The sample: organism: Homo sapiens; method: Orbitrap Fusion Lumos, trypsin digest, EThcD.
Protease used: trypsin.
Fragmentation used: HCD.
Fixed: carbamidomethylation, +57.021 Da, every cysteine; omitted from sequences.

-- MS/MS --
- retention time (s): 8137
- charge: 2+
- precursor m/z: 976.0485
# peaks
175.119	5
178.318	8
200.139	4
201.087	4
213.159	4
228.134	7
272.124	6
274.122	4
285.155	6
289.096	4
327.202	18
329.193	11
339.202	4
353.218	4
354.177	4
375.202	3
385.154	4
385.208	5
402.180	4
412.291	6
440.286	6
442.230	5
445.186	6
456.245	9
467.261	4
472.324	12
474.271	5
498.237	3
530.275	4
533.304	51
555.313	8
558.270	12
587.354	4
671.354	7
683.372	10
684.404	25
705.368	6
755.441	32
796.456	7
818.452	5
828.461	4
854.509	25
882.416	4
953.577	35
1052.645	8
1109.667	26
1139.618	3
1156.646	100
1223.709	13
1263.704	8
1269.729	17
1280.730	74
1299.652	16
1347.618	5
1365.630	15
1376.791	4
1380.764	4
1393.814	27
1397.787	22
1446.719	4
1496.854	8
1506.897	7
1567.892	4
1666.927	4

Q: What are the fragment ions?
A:
175.119 → y1
472.324 → y4
587.354 → y5
684.404 → y6
755.441 → y7
854.509 → y8
953.577 → y9
1052.645 → y10
1109.667 → y11
1223.709 → y12
1280.730 → y13
1393.814 → y14
1506.897 → y15
1666.927 → y16
285.155 → b3
445.186 → b4
558.270 → b5
671.354 → b6
1263.704 → y13-NH3
1376.791 → y14-NH3
882.416 → b9-NH3
530.275 → a5
200.139 → internal VQ-CO
228.134 → internal VQ
274.122 → internal CL
289.096 → internal QC
402.180 → internal QCL

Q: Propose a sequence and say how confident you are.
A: GVQCLIGNGVVVAPDALLR - very strong

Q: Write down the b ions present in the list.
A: b3, b4, b5 and b6.

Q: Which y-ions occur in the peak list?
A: y1, y4, y5, y6, y7, y8, y9, y10, y11, y12, y13, y14, y15 and y16.

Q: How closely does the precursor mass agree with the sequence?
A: Computed m/z 976.0433, giving +5.3 ppm error.

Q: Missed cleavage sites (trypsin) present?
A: No.